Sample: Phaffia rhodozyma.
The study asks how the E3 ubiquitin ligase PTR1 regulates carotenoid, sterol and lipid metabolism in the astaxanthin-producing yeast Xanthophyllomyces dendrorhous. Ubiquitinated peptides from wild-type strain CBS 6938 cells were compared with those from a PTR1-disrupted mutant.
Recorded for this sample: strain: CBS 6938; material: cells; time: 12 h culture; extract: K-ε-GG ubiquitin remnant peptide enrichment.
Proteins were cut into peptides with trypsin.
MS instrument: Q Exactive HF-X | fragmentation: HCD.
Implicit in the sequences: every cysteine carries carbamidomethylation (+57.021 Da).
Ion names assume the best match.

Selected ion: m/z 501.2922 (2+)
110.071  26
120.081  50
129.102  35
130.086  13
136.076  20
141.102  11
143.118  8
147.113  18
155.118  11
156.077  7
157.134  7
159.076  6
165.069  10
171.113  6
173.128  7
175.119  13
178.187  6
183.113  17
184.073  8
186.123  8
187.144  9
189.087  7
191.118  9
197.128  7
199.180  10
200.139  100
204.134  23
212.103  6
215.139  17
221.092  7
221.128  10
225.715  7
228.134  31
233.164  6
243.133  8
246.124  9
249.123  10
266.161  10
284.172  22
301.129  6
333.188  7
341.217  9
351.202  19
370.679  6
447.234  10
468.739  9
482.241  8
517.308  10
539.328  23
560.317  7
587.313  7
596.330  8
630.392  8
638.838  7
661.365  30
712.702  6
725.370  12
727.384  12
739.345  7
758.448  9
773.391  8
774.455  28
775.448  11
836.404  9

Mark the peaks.
147.113 [y1] | 284.172 [y2] | 447.234 [y3] | 560.317 [y4] | 661.365 [y5] | 774.455 [y6] | 228.134 [b2] | 341.217 [b3] | 129.102 [y1-H2O] | 130.086 [y1-NH3] | 266.161 [y2-H2O] | 200.139 [a2] | 110.071 [H immonium] | 136.076 [Y immonium]

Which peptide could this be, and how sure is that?
#1 NLITLYHK - firm